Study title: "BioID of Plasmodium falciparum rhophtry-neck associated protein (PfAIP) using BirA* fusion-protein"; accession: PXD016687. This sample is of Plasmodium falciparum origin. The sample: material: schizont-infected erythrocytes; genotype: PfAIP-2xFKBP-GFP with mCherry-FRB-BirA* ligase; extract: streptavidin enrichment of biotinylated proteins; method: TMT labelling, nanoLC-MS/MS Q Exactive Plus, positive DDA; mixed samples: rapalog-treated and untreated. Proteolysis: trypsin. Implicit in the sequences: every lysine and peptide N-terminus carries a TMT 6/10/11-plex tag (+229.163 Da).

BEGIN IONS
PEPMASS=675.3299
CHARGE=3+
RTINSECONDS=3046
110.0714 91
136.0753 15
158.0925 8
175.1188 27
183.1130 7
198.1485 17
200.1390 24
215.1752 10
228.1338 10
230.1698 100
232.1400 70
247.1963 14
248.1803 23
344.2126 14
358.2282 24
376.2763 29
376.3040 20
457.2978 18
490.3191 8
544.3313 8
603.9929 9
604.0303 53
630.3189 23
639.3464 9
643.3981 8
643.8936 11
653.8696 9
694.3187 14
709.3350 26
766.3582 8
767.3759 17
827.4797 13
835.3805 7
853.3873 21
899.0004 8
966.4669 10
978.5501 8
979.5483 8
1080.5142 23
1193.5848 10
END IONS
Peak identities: {"175.1188": "y1 +R", "232.1400": "y2 +G", "694.3187": "y6", "344.2126": "b1 +N", "709.3350": "b4 +YSN(deam)", "766.3582": "b5 +G", "853.3873": "b6 +S", "966.4669": "b7 +L", "1080.5142": "b8 +N", "158.0925": "y1-NH3", "630.3189": "y6-CH4SO", "767.3759": "y7-CH4SO", "835.3805": "b6-H2O", "200.1390": "LN-CO internal", "228.1338": "LN internal", "110.0714": "imm(H)", "136.0753": "imm(Y)", "230.1698": "intact tag"}
ID: NYSN(deam)GSLNIHSIM(ox)N(deam)GR (high, 95%)
Mods: deamidation on N4, oxidation on M13 and deamidation on N14
Theoretical neutral mass: 2022.9632 Da
Precursor mass error: +2.3 ppm
Backbone bonds with an ion: 9 of 15
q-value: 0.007
Precursor neutral mass: 2022.968 Da
Stretches of unproven order: Y2-N4, I9-H10, S11-N14